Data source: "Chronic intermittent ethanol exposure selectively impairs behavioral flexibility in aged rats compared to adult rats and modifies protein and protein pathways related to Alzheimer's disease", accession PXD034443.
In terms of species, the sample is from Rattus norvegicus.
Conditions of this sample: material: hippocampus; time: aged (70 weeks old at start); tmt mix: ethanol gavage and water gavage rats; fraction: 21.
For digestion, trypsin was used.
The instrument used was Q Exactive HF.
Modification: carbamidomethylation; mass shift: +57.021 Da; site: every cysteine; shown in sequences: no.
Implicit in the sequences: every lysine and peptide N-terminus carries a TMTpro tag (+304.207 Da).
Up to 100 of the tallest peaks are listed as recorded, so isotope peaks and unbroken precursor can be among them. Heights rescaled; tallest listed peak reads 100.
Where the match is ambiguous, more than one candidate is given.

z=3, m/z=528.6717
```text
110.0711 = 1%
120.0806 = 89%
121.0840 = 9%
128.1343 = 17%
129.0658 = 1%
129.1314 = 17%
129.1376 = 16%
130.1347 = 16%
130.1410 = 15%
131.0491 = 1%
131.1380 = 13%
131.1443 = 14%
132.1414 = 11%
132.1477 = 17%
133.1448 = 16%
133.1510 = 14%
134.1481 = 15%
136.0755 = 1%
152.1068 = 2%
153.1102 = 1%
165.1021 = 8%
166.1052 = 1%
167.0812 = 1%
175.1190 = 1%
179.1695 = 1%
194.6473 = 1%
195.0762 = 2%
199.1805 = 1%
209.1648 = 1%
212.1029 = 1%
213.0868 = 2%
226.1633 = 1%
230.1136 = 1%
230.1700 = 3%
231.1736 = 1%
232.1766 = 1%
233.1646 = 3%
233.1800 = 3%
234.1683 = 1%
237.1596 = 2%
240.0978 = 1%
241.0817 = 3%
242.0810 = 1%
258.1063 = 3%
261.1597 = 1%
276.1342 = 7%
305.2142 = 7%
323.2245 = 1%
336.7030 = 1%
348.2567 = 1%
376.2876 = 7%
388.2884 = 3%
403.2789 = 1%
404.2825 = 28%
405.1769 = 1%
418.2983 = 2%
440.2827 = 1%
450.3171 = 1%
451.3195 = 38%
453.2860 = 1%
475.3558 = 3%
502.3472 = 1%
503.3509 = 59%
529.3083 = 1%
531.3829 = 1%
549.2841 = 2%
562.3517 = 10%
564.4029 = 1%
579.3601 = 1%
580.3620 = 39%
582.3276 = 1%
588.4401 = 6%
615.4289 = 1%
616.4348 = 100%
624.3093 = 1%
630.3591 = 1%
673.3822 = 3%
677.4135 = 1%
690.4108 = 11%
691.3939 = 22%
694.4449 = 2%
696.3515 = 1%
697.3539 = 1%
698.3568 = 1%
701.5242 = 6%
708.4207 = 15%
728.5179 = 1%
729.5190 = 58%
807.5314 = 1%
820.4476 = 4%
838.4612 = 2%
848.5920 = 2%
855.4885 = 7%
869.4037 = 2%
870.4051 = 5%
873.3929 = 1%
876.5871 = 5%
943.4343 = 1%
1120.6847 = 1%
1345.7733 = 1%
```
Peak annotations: 616.4348 -> b3+; 120.0806 -> imm. F; 503.3509 -> b2+; 729.5190 -> b4+; 580.3620 -> y2+; 451.3195 -> y1+; 404.2825 -> b1+; 691.3939 -> y3-NH3+; 132.1477 -> tag reporter; 128.1343 -> tag reporter; 129.1314 -> tag reporter; 129.1376 -> tag reporter; 130.1347 -> tag reporter; 133.1448 -> tag reporter; 708.4207 -> y3+; 134.1481 -> tag reporter; 130.1410 -> tag reporter; 133.1510 -> tag reporter; 131.1443 -> tag reporter; 131.1380 -> tag reporter; 132.1414 -> tag reporter; 690.4108 -> y3-H2O+; 562.3517 -> y2-H2O+; 121.0840 -> imm. F isotope; 305.2142 -> whole tag; 376.2876 -> a1+; 855.4885 -> y4+; 276.1342 -> internal FQ; 588.4401 -> a3+; 701.5242 -> a4+; 876.5871 -> b5+; 258.1063 -> internal QE; 475.3558 -> a2+; 233.1646 -> internal LF-CO; 848.5920 -> a5+; 838.4612 -> y4-NH3+; 226.1633 -> y1++; 261.1597 -> internal LF; 240.0978 -> internal QE-H2O; 230.1136 -> internal QE-CO; 234.1683 -> internal LF-CO isotope; 405.1769 -> internal FQE
Top candidate: VVLLFQEK (firm, 99%)
Molecular formula: C63[13C]14H128N12[15N]4O18 | Calculated monoisotopic mass: 1582.9944 Da | Intensity explained: 90% | Cleavages seen: 7 of 7 | Residues whose order the peaks leave open: none